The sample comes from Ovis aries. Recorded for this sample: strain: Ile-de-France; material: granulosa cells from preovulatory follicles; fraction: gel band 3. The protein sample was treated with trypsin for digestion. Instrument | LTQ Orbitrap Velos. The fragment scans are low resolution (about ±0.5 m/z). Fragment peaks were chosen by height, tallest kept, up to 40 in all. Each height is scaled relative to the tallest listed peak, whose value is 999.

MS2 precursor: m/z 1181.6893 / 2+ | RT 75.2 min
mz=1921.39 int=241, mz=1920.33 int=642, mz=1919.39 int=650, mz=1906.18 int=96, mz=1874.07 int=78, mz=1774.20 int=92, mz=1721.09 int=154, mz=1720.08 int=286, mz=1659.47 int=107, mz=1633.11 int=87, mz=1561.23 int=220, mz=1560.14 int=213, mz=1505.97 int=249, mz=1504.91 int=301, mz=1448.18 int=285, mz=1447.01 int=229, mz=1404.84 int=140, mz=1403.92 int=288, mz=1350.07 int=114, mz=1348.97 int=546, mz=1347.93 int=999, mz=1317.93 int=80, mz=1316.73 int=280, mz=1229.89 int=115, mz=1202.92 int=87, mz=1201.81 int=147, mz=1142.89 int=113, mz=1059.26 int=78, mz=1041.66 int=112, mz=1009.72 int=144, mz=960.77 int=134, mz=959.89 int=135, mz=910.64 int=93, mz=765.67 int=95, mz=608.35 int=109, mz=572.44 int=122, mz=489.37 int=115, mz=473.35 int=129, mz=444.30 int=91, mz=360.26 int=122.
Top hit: SSVAVPYVIVPLKVGLHEVEVK
How sure: very likely
Mods: none
Molecular formula: C111H184N26O30
Monoisotopic mass: 2361.3672 Da
Explained intensity: 47%
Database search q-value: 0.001
Observed mass: 2361.364 Da
Order not fixed by the main ion series: S1-V5, P6-V8, P11-K13, G15-E20, V21-K22
Fragment assignments: 444.30 is b5; 910.64 is y8; 1009.72 is y9; 1059.26 is b20(2+); 1347.93 is y12; 1348.97 is y12 iso1; 1447.01 is y13; 1560.14 is y14; 1561.23 is y14 iso1; 1919.39 is y17; 1920.33 is y17 iso1